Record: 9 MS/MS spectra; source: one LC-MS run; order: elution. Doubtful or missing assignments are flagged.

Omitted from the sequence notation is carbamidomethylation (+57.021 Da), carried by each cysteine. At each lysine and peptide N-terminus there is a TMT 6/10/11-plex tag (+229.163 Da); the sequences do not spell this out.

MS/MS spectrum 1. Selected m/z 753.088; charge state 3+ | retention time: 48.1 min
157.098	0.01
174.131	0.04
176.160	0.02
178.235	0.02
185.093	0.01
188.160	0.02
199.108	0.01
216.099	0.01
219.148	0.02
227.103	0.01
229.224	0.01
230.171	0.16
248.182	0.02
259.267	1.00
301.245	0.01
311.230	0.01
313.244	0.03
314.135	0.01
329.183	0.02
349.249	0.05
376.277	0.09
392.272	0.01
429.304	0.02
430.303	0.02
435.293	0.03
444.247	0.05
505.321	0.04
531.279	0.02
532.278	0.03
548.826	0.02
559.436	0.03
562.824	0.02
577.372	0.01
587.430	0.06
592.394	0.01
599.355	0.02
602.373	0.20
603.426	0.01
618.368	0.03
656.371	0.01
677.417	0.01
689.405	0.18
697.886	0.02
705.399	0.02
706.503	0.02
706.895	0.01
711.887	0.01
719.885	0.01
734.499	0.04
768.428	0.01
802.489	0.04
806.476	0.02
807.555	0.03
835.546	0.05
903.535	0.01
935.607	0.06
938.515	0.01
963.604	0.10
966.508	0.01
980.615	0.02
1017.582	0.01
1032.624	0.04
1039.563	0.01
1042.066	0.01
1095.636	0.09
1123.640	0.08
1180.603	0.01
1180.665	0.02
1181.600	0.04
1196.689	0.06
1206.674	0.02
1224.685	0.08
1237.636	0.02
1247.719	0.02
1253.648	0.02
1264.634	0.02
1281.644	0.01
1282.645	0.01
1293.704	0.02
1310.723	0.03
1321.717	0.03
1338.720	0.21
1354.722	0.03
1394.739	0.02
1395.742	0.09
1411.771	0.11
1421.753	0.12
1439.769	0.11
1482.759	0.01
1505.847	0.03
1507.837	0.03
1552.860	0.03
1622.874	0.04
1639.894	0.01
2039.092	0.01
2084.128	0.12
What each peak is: y1 +K 376.277; y2 +E 505.321; y3 +P[+15.9949] 618.368; y4 +S 705.399; b1 +K 587.430; b2 +F 734.499; b3 +T 835.546; b4 +Q 963.604; b5 +C 1123.640; b6 +T 1224.685; b7 +N 1338.720; b8 +T 1439.769; b9 +I 1552.860; b10 +S 1639.894; b6-H2O 1206.674; b8-H2O 1421.753; b10-NH3 1622.874; a1 559.436; a2 706.503; a3 807.555; a4 935.607; a5 1095.636; a6 1196.689; int. NTI 329.183; whole tag 230.171
Possible peptides:
1. KFTQCTNTISP[+15.9949]EK (prob. 40%)
2. none of these (prob. 60%)
Observed mass: 2256.242 Da

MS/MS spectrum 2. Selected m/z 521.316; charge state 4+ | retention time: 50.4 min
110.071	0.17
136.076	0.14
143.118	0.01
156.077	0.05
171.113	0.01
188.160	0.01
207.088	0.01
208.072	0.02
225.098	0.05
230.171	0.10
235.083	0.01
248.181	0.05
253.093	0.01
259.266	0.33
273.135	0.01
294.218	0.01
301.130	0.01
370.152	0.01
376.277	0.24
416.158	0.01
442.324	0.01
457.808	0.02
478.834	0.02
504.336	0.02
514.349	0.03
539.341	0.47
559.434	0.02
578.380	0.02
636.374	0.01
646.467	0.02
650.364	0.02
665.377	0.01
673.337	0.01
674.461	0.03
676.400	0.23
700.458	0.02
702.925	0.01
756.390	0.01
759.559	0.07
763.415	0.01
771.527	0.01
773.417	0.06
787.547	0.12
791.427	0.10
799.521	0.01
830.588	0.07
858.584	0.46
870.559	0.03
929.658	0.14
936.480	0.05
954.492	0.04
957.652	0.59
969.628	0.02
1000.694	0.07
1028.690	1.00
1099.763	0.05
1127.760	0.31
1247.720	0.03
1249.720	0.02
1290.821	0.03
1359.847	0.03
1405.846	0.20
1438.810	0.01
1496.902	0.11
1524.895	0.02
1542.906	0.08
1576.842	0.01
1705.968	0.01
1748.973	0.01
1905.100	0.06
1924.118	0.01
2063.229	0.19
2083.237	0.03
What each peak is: y1 +K 376.277; y2 +Y 539.341; y3 +H 676.400; y4 +N[+0.9840] 791.427; y5 +Y 954.492; b1 2+ +K 294.218; b2 +S 674.461; b3 +L 787.547; b4 +A 858.584; b5 +V 957.652; b6 +A 1028.690; b7 +V 1127.760; b8 +Y 1290.821; b9 +N[+0.9840] 1405.846; b10 +H 1542.906; b11 +Y 1705.968; y4-H2O 773.417; b10-H2O 1524.895; a1 559.434; a2 646.467; a4 830.588; a5 929.658; a6 1000.694; a7 1099.763; int. AV-CO 143.118; int. AV 171.113; int. N[+0.9840]H-CO 225.098; int. N[+0.9840]H 253.093; int. HY-CO 273.135; int. HY 301.130; int. YN[+0.9840]H 416.158; immonium H 110.071; immonium Y 136.076; whole tag 230.171
Possible peptides:
1. KSLAVAVYN[+0.9840]HYK with an M+1 precursor (prob. 90%)
Molecular formula: C89[13C]12H160N19[15N]3O24
Protein match: ATP-dependent Clp protease ATP-binding subunit ClpX (clpX, P50866)
Location: 83-94
Observed mass: 2081.235 Da (M+1 peak)

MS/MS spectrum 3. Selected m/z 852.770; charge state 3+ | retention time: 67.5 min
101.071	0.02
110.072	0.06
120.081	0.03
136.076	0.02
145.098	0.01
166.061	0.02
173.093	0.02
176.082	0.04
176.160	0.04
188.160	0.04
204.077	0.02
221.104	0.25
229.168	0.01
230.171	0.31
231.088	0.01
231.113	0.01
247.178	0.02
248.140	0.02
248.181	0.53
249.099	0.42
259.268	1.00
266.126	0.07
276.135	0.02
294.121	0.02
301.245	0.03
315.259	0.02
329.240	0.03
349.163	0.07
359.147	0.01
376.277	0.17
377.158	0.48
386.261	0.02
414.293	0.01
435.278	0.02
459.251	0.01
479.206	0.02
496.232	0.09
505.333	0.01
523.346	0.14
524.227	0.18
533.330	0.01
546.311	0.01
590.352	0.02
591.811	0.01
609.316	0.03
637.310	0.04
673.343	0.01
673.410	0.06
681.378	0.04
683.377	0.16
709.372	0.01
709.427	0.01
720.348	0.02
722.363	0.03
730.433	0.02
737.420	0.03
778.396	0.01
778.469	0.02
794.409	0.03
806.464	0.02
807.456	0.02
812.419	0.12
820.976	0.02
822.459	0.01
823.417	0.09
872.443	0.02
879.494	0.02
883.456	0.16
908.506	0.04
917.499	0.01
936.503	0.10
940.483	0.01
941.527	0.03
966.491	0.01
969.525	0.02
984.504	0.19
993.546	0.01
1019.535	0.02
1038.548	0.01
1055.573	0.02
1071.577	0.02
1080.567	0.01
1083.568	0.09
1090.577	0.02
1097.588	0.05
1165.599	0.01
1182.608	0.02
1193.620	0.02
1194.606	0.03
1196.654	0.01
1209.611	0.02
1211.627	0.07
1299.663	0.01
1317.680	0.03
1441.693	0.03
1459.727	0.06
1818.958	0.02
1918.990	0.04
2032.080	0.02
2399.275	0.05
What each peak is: y1 +K 376.277; y2 +F 523.346; y3 +C 683.377; y4 +E 812.419; y5 +A 883.456; y6 +T 984.504; y7 +I 1097.588; y8 +N 1211.627; b7 1071.577; b8 +Q[-17.0265] 1182.608; b8 2+ 591.811; b9 2+ +Y 673.343; b10 +N 1459.727; y2-H2O 505.333; y4-H2O 794.409; y6-H2O 966.491; y7-NH3 1080.567; y8-H2O 1193.620; y8-NH3 1194.606; b11-NH3 2+ 778.396; immonium Q 101.071; immonium H 110.072; immonium F 120.081; immonium Y 136.076; whole tag 230.171
Possible peptides:
1. QHQFITSQ[-17.0265]YNITAECFK (prob. 60%)
2. Q[-17.0265]HQFITSQYNITAECFK (prob. 5%)
3. QHQ[-17.0265]FITSQYNITAECFK (prob. 5%)
4. none of these (prob. 30%)
Observed mass: 2555.288 Da

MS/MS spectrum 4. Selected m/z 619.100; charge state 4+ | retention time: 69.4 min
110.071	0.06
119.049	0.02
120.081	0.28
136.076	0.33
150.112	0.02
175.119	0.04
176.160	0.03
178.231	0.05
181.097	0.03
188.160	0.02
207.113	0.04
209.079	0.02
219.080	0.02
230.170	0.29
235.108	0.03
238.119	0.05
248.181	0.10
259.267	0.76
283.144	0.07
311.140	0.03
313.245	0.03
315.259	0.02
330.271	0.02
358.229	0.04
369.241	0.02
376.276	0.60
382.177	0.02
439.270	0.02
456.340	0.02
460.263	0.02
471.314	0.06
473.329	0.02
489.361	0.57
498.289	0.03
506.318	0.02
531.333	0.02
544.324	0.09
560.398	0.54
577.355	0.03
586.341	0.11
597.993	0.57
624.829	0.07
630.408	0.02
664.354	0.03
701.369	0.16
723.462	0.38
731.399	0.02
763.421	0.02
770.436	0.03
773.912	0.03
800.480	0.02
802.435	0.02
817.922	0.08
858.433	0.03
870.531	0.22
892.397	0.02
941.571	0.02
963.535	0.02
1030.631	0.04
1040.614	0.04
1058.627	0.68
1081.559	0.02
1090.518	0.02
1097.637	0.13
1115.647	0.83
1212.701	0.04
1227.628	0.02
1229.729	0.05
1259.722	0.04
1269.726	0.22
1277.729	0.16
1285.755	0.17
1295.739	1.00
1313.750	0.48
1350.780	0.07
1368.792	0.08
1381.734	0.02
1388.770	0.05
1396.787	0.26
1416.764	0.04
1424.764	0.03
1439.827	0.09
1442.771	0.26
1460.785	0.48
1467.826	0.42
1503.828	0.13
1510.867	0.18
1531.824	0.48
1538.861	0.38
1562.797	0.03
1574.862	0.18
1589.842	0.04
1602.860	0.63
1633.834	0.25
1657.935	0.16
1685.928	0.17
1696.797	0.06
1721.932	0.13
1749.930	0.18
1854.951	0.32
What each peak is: y1 +K 376.276; y2 +L 489.361; y3 +A 560.398; y4 +Y 723.462; y5 +F 870.531; y6 +A 941.571; b2 +GA 358.229; b3 +I 471.314; b4 +D 586.341; b5 +D 701.369; b6 +K 1058.627; b7 +G 1115.647; b8 +P 1212.701; b9 +T 1313.750; b10 +M[+15.9949] 1460.785; b11 +A 1531.824; b12 +A 1602.860; b13 +F 1749.930; y7-NH3 2+ 498.289; b6-H2O 1040.614; b7-H2O 1097.637; b9-H2O 1295.739; b10-CH4SO 1396.787; b10-H2O 1442.771; b11-CH4SO 1467.826; b12-CH4SO 1538.861; b13-CH4SO 1685.928; a6 1030.631; a9 1285.755; a11 1503.828; a12 1574.862; a13 1721.932; int. YA-CO 207.113; int. M[+15.9949]A 219.080; int. YA 235.108; int. FY-CO 283.144; int. FY 311.140; int. AFY 382.177; immonium F 120.081; immonium Y 136.076; whole tag 230.170
Possible peptides:
1. GAIDDKGPTM[+15.9949]AAFYALK with an M+1 precursor (prob. 99%)
Molecular formula: C104[13C]12H185N22[15N]3O31S
Protein match: Putative dipeptidase YtjP (ytjP, O34944)
Location: 113-129
Observed mass: 2472.371 Da (M+1 peak)

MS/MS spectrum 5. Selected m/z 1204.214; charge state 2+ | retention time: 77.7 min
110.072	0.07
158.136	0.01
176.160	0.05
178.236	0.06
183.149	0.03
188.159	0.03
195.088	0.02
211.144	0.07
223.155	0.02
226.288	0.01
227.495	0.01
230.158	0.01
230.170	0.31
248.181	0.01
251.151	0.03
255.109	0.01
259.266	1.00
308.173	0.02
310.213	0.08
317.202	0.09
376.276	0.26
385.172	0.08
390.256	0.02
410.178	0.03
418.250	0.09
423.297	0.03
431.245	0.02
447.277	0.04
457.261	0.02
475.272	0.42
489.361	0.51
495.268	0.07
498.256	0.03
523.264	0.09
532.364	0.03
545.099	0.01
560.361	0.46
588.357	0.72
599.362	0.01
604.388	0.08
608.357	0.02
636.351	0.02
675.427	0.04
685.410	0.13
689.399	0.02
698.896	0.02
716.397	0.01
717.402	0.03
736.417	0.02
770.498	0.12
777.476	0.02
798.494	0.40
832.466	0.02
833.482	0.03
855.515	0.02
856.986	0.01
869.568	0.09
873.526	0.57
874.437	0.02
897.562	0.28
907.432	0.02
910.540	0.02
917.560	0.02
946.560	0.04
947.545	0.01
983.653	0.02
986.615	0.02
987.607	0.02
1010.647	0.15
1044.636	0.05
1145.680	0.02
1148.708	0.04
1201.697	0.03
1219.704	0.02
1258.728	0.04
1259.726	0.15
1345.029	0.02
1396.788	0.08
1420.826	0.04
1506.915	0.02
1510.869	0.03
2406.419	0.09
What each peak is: y1 +K 376.276; y2 +I 489.361; y3 +D 604.388; y4 +A 675.427; y6 +PT 873.526; y7 +I 986.615; y10 +GTG 1201.697; y11 +G 1258.728; b1 +S 317.202; b2 +T 418.250; b3 +G 475.272; b4 +L 588.357; b5 +P 685.410; b6 +L 798.494; b7 +V 897.562; b8 +L 1010.647; y6-H2O 855.515; b3-H2O 457.261; a2 390.256; a3 447.277; a4 560.361; a6 770.498; a7 869.568; int. LP-CO 183.149; int. HG 195.088; int. LP 211.144; int. LH-CO 223.155; int. LH 251.151; int. LHG 308.173; int. PLV 310.213; int. PTAD 385.172; int. LPLV 423.297; int. PTADI 498.256; immonium H 110.072; whole tag 230.170; y11 isotope 1259.726
Possible peptides:
1. STGLPLVLHGGTGIPTADIK with an M+2 precursor (prob. 99%)
Molecular formula: C103[13C]8H187N25[15N]2O31
Protein match: Probable fructose-bisphosphate aldolase (fbaA, P13243)
Location: 201-220
Observed mass: 2406.413 Da (M+2 peak)

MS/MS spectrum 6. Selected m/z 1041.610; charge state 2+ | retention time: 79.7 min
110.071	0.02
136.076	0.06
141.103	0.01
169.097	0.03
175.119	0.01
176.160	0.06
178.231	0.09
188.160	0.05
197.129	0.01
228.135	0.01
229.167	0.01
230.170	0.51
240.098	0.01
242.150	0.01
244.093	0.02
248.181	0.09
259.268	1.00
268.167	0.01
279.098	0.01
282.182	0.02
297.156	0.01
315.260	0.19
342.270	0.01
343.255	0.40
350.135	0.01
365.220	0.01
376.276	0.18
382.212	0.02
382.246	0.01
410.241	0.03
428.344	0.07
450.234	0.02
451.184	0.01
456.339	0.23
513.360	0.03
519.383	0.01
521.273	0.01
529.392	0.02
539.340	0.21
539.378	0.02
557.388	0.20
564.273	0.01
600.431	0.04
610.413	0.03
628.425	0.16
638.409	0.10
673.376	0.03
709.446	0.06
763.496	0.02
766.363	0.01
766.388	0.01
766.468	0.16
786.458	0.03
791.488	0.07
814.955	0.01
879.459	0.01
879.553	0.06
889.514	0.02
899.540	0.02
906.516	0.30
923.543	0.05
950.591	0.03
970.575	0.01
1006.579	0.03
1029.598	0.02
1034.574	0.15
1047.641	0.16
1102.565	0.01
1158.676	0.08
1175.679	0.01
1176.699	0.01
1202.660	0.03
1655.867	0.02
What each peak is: y1 +K 376.276; y2 +Y 539.340; y3 +V 638.409; y4 +A 709.446; y5 +G 766.468; y6 +L 879.553; y7 +A 950.591; y8 +P 1047.641; b1 +L 343.255; b2 +I 456.339; b3 +T 557.388; b4 +A 628.425; b5 +Y 791.488; b6 +D 906.516; b7 +Q 1034.574; b9 +PA 1202.660; y9-NH3 1158.676; b3-H2O 539.378; b4-H2O 610.413; a1 315.260; a2 428.344; a3 529.392; a4 600.431; a5 763.496; a7 1006.579; int. PA-CO 141.103; int. PA 169.097; int. GAV 228.135; int. ALG 242.150; int. DQ 244.093; int. YD 279.098; int. PAL 282.182; int. QPA 297.156; int. AYD 350.135; int. QPAL 410.241; int. TAYD 451.184; immonium Y 136.076; whole tag 230.170
Possible peptides:
1. LITAYDQPALGAVYK with an M+1 precursor (prob. 99%)
Molecular formula: C92[13C]8H159N19[15N]2O26
Protein match: Nicotinate phosphoribosyltransferase (pncB, O32090)
Location: 320-334
Observed mass: 2081.205 Da (M+1 peak)

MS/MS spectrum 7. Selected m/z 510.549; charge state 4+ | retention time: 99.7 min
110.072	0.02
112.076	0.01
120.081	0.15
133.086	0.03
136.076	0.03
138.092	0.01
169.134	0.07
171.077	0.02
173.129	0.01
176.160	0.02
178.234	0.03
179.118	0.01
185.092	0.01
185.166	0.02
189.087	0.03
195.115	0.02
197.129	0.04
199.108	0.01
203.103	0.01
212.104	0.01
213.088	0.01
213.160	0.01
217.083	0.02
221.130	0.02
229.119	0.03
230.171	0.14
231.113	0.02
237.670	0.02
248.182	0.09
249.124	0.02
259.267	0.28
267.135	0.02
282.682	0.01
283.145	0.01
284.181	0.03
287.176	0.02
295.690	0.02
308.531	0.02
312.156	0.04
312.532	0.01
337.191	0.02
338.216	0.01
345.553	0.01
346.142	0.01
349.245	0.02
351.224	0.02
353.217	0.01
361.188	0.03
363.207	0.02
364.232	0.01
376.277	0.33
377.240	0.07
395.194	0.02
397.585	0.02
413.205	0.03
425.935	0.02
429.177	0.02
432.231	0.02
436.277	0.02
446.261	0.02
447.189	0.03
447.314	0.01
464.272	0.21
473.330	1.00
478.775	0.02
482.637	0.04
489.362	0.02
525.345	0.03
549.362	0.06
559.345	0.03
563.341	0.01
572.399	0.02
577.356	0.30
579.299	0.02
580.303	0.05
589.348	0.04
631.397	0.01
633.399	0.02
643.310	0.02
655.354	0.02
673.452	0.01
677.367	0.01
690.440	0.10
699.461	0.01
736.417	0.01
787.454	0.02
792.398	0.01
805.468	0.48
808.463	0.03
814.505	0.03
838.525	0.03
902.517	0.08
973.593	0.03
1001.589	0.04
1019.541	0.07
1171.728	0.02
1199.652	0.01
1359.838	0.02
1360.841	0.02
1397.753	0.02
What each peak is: y1 +K 376.277; y2 +P 473.330; y3 +V 572.399; y4 +T 673.452; y12 2+ 787.454; b1 +F 377.240; b2 +S 464.272; b3 +I 577.356; b4 +L 690.440; b5 +D 805.468; b6 +P 902.517; b7 +V 1001.589; b2-H2O 446.261; b3-H2O 559.345; b9-H2O 1199.652; a1 349.245; a2 436.277; a3 549.362; a7 973.593; int. PV-CO 169.134; int. DP-CO 185.092; int. N[+0.9840]T-CO 189.087; int. PV 197.129; int. DP 213.088; int. N[+0.9840]T 217.083; int. TF-CO 221.130; int. LD 229.119; int. TF-H2O 231.113; int. TF 249.124; int. DPV 312.156; int. PVN[+0.9840]T 413.205; immonium F 120.081; whole tag 230.171
Possible peptides:
1. FSILDPVN[+0.9840]TFTVPK with an M+2 precursor (prob. 80%)
2. FSILDPVNTFTVPK with an M+3 precursor (prob. 10%)
Protein match: Probable NADH-dependent butanol dehydrogenase 1 (yugJ, O05239)
Location: 172-185
Observed mass: 2038.167 Da (M+2 peak)

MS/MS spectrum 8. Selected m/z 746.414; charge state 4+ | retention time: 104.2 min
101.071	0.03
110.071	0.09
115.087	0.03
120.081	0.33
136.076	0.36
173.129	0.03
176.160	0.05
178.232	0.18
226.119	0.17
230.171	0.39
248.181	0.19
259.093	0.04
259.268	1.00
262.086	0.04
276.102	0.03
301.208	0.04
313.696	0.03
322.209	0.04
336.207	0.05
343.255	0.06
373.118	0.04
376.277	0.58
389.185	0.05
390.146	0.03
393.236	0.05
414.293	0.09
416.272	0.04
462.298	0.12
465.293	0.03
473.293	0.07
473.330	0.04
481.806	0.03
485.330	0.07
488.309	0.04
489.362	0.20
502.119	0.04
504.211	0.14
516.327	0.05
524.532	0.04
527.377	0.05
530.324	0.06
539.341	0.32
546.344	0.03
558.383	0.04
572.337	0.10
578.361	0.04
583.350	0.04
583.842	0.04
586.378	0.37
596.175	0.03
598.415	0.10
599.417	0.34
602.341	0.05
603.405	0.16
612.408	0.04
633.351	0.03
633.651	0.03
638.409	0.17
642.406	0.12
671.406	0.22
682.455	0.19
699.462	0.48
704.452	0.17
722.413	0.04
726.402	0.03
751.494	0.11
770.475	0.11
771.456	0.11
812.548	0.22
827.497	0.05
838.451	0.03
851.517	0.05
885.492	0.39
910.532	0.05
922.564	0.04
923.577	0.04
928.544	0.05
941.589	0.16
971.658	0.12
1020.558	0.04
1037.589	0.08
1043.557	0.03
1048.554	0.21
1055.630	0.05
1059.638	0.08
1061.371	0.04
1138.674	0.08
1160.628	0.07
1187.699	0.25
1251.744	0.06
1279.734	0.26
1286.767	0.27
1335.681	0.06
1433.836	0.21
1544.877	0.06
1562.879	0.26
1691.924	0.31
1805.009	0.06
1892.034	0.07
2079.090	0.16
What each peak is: y1 +K 376.277; y2 +L 489.362; y3 +N 603.405; y4 +T 704.452; y5 +F 851.517; y6 +A 922.564; y7 +D 1037.589; b2 +SV 416.272; b3 +G 473.293; b4 +L 586.378; b5 +I 699.462; b6 +I 812.548; b7 +E 941.589; b8 +N 1055.630; y7-NH3 1020.558; b7-H2O 923.577; b9-CH4SO 1138.674; a4 558.383; int. M[+15.9949]QL 389.185; int. NM[+15.9949]Q 390.146; int. IENM[+15.9949] 504.211; immonium Q 101.071; immonium F 120.081; immonium Y 136.076; whole tag 230.171
Possible peptides:
1. SVGLIIENM[+15.9949]QLLPQYDAFTNLK with an M+1 precursor (prob. 70%)
2. SVGLIIENM[+15.9949]QLLPQ[+0.9840]YDAFTNLK (prob. 25%)
3. SVGLIIENM[+15.9949]Q[+0.9840]LLPQYDAFTNLK (prob. 5%)
Protein match: Uncharacterized ABC transporter ATP-binding protein YybJ (yybJ, P37494)
Location: 74-95
Observed mass: 2981.627 Da (M+1 peak)

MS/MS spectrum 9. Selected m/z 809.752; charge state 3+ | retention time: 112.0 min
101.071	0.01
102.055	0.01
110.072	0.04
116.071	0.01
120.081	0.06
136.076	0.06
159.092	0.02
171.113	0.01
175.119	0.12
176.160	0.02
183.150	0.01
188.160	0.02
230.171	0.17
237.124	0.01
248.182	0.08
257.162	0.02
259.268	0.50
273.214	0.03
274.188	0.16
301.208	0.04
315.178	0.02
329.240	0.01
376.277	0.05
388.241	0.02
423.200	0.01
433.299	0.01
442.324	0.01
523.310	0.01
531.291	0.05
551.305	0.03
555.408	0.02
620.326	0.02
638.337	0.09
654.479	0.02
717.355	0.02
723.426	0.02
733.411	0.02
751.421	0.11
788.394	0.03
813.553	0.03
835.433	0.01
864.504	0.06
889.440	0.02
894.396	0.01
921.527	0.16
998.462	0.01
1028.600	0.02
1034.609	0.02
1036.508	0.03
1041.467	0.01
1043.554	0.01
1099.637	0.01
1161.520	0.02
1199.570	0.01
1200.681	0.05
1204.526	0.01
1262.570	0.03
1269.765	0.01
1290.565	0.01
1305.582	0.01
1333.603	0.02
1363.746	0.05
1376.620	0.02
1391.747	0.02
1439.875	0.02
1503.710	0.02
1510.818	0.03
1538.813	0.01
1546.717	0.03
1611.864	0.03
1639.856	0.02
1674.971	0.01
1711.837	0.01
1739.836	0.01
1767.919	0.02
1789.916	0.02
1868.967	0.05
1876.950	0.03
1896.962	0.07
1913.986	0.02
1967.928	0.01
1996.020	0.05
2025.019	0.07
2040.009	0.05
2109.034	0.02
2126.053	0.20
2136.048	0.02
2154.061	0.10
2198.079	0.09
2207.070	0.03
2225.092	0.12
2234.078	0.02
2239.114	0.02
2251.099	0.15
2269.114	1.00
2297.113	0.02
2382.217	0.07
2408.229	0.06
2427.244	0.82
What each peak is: none made
Possible peptides: none found
Observed mass: 2426.234 Da

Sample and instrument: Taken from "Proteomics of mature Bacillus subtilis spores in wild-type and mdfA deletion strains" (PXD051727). Species of origin: Bacillus subtilis PY79. Protease: trypsin. Spectra were acquired on Orbitrap Fusion.